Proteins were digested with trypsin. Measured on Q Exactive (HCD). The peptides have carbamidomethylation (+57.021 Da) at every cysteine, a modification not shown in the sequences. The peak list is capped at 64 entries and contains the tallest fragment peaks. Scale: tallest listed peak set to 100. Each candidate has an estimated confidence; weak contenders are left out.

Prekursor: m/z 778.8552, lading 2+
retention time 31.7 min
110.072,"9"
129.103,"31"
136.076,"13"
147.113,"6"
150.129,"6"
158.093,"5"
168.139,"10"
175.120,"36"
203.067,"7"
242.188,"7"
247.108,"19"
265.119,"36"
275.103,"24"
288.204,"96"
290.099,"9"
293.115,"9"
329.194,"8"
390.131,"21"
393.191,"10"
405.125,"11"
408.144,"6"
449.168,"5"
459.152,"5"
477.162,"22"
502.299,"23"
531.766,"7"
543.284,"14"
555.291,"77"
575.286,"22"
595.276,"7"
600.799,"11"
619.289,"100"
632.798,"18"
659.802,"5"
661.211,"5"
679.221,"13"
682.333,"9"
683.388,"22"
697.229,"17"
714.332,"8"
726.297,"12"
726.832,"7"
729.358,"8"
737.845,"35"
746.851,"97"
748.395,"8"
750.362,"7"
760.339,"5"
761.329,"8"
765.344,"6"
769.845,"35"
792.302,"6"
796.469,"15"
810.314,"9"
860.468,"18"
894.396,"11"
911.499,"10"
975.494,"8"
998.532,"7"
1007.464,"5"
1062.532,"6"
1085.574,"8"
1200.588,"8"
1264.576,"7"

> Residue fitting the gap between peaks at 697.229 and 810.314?
The gap amounts to 113.085; the matching residue is leucine or isoleucine (L/I) at residue mass 113.084.

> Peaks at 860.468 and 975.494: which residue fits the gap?
Spacing 115.026 -> aspartate (D), residue mass 115.027.

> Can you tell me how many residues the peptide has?
It has 13 residues.

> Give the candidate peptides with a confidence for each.
EYDSSDLKPEAM(+15.99)R
Match probability: 99%

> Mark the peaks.
175.120 y1; 393.191 y3; 619.289 y5; 860.468 y7; 975.494 y8; 1062.532 y9; 531.766 y9++; 575.286 y10++; 1264.576 y11; 632.798 y11++; 714.332 y12++; 293.115 b2; 408.144 b3; 697.229 b6; 810.314 b7; 158.093 y1-NH3; 329.194 y3-CH4SO; 555.291 y5-CH4SO; 683.388 y6-CH4SO; 796.469 y7-CH4SO; 911.499 y8-CH4SO; 998.532 y9-CH4SO; 543.284 y10-CH4SO++; 1200.588 y11-CH4SO; 600.799 y11-CH4SO++; 682.333 y12-CH4SO++; 275.103 b2-H2O; 390.131 b3-H2O; 477.162 b4-H2O; 679.221 b6-H2O; 792.302 b7-H2O; 265.119 a2; 746.851 parent-CH4SO++; 769.845 parent-H2O++; 203.067 int DS; 242.188 int LK; 290.099 int DSS; 405.125 int DSSD; 136.076 imm. Y

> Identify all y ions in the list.
y1, y3, y5, y7, y8, y9, y10, y11 and y12.

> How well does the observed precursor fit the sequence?
The expected m/z is 778.8485, making the error +8.6 ppm.